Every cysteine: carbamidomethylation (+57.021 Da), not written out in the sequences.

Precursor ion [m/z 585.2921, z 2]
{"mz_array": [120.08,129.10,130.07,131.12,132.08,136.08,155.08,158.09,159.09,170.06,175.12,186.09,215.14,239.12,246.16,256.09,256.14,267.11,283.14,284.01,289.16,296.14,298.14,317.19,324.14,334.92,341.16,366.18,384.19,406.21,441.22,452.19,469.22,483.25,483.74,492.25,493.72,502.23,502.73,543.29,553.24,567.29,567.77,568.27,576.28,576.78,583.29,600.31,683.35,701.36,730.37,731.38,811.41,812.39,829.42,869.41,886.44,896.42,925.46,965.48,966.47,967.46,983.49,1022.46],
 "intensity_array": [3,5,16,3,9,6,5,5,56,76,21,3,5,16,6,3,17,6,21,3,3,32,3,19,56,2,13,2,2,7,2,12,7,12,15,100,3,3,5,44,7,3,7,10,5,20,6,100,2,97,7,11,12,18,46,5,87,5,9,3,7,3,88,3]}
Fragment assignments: 175.12 y(1) +R | 246.16 y(2) +A | 317.19 y(3) +A | 543.29 y(5) +PE | 600.31 y(6) +G | 701.36 y(7) +T | 829.42 y(8) +Q | 886.44 y(9) +G | 983.49 y(10) +P | 492.25 y(10)++ | 341.16 b(3) +WPG | 469.22 b(4) +Q | 158.09 y(1)-NH3 | 583.29 y(6)-NH3 | 683.35 y(7)-H2O | 811.41 y(8)-H2O | 812.39 y(8)-NH3 | 406.21 y(8)-H2O++ | 869.41 y(9)-NH3 | 965.48 y(10)-H2O | 966.47 y(10)-NH3 | 483.25 y(10)-H2O++ | 483.74 y(10)-NH3++ | 452.19 b(4)-NH3 | 553.24 b(5)-NH3 | 256.14 a(2) | 576.28 parent-H2O++ | 576.78 parent-NH3++ | 155.08 PG internal | 186.09 GQ internal | 283.14 PGQ internal | 298.14 PEA internal | 384.19 PGQT internal | 159.09 imm(W)
Interpretation: WPGQTGPEAAR (confidence 99%)
Chemical formula: C51H76N16O16
Mass error: +6.1 ppm
Cleavages seen: 9 of 10
Measured neutral mass: 1168.570 Da

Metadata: The sample material stems from Homo sapiens. The digest was prepared with trypsin. Ions fragmented via HCD.